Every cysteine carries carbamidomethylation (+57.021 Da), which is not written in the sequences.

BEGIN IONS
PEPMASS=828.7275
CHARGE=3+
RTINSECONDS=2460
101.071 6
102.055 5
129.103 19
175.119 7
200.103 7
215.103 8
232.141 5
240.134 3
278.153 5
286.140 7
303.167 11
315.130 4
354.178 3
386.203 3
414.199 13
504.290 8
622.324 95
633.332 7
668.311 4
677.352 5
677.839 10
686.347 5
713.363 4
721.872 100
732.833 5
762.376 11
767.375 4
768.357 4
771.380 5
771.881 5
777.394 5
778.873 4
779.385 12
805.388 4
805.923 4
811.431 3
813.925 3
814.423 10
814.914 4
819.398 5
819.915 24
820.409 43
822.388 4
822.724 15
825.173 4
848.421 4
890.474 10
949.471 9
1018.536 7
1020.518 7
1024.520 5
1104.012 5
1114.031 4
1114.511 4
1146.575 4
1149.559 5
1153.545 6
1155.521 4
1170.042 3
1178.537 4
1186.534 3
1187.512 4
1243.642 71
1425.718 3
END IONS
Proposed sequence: KEETKEMASETAEATANKAGEMK
Probability correct: 90%
PTMs: none | Molecular formula: C100H170N28O41S2 | Mass error: +3.5 ppm | Bond coverage: 8 of 22 | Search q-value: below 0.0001 | Precursor neutral mass: 2483.161 Da
Assignments: 129.103 y1-H2O | 822.724 p-H2O^3 | 949.471 y9 | 1020.518 y10 | 1149.559 y11 | 732.833 b13^2 | 1104.012 b21^2 | 102.055 E immonium | 777.394 y7 | 278.153 y2 | 768.357 b14^2 | 1178.537 y22^2 | 848.421 y8 | 668.311 b12^2 | 1114.031 y21^2 | 240.134 b2-H2O

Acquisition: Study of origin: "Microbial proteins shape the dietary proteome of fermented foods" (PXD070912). Recorded for this sample: material: tempeh; extract: SDS lysate, S-Trap tryptic peptides. Digestion enzyme: trypsin. Data were collected with HCD fragmentation on Orbitrap Exploris 480.